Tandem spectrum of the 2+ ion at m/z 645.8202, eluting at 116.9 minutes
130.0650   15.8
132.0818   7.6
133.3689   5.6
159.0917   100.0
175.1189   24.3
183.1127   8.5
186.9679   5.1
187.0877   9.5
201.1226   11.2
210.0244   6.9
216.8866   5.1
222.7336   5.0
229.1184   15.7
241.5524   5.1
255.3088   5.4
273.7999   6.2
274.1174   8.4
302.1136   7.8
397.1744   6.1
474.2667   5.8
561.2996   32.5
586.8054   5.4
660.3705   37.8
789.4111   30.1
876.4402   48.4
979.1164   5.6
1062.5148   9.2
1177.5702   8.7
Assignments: y1 +R at 175.12, y4 +ALD at 474.27, y5 +S at 561.30, y6 +V at 660.37, y7 +E at 789.41, y8 +S at 876.44, y9 +W at 1062.51, b2 +LD at 229.12, a2 at 201.12, internal WS at 274.12, internal DW at 302.11, imm. W at 159.09
Assignment: LDWSEVSALDR
Reliability: firm, 99%
Lower-ranked matches: n/a
Mods: none; Elemental formula: C56H87N15O20; Calculated mass: 1289.6252 Da; Error: +0.5 ppm; Matched intensity: 75%; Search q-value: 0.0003; Protein match: Uncharacterized protein (CHLREDRAFT_94580, A0ABF7PHH5); Residues: 103-113; Species: Chlamydomonas reinhardtii; Measured neutral mass: 1289.626 Da; Residues whose order the peaks leave open: L1-D2, A8-D10

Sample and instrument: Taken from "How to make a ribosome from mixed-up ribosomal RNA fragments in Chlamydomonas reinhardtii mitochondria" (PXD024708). The origin of the sample is Chlamydomonas reinhardtii. Digestion: trypsin. Analysis was carried out on Q Exactive.